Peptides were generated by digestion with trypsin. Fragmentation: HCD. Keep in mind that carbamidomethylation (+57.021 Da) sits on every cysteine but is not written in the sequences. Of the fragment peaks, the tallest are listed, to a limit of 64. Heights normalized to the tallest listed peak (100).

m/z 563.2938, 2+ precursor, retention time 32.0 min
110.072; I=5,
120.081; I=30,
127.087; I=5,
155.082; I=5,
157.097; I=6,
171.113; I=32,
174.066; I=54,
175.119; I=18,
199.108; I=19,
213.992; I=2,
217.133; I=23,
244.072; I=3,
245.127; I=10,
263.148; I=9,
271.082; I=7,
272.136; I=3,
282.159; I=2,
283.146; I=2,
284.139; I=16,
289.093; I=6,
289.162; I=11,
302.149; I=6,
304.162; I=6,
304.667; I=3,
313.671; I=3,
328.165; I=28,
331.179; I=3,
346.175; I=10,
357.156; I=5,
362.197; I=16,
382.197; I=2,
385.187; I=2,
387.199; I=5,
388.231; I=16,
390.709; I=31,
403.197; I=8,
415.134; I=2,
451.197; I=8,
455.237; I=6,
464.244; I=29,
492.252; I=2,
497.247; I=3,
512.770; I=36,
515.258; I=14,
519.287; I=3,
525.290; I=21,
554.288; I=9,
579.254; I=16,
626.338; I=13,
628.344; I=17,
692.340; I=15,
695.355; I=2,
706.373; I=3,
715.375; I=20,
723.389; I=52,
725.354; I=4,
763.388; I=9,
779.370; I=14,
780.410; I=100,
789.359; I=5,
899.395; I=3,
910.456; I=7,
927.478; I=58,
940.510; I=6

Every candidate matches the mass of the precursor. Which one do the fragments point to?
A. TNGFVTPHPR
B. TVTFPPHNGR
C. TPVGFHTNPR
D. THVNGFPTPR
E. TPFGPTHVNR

Option: E; peptide: TPFGPTHVNR.

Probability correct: 99%
Annotation:
imm. H 110.072
imm. F 120.081
internal-GP-28 127.087
internal-GP 155.082
a2 171.113
y1 175.119
b2 199.108
internal-PF-28 217.133
internal-PF 245.127
y2-17 272.136
y2 289.162
internal-PFG 302.149
y5-18(2+) 304.667
y5(2+) 313.671
b3-18 328.165
b3 346.175
y6(2+) 362.197
y7-17(2+) 382.197
b4-18 385.187
y3 388.231
y7(2+) 390.709
b4 403.197
y8-18(2+) 455.237
y8(2+) 464.244
y9(2+) 512.770
y4 525.290
p-18(2+) 554.288
y5 626.338
y6 723.389
y7-17 763.388
y7 780.410
y8-17 910.456
y8 927.478